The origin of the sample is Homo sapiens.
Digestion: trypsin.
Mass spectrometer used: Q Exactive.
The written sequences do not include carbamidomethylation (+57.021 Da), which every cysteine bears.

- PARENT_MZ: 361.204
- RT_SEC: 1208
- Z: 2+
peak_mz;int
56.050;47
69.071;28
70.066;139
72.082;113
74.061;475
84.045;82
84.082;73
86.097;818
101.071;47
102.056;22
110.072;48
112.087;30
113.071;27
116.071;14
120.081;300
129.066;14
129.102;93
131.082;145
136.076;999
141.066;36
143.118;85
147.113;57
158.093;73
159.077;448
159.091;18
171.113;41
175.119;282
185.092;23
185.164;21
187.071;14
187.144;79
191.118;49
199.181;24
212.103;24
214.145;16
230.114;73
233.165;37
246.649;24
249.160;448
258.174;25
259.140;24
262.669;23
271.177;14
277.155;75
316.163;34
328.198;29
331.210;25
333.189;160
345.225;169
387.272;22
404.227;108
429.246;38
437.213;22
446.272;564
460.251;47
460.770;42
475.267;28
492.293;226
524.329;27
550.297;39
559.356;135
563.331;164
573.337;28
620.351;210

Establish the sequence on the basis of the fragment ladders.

The 2+ precursor at m/z 361.204 corresponds to a neutral mass of 720.393 Da.

In the y series, reading runs from the C-terminus and begins at water plus a proton (19.018):
y1 175.119: +156.101 = R
y3 345.225: +170.106 = a gap that fits A + V, or G + L/I (order open)
y4 492.293: +147.068 = F
y5 563.331: +71.038 = A
y6 620.351: +57.020 = G
Interval from the last y ion to the full peptide (MH+): 101.05 = T

b series, read from the N-terminus, beginning at a proton (1.007):
b2 159.077: +158.070 = a gap that fits A + S, or G + T (order open)
b3 230.114: +71.037 = A

That gives TGAF[170.106 Da]R; these steps do not settle the rest.

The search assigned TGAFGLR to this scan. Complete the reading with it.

GL weighs 170.106, for the gap of 170.106.
The whole peptide comes to 720.392 Da, against 720.393 measured.

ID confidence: 99%
Peak assignments: 74.061 [a1] | 86.097 [L/I immonium] | 101.071 [int. GA-CO] | 112.087 [R-NH3 immonium] | 120.081 [F immonium] | 129.066 [int. GA] | 131.082 [a2] | 141.066 [b2-H2O] | 143.118 [int. GL-CO] | 158.093 [y1-NH3] | 159.077 [b2] | 171.113 [int. GL] | 175.119 [y1] | 212.103 [b3-H2O] | 230.114 [b3] | 246.649 [y4^2] | 271.177 [y2-NH3] | 328.198 [y3-NH3] | 345.225 [y3] | 475.267 [y4-NH3] | 492.293 [y4] | 563.331 [y5] | 620.351 [y6]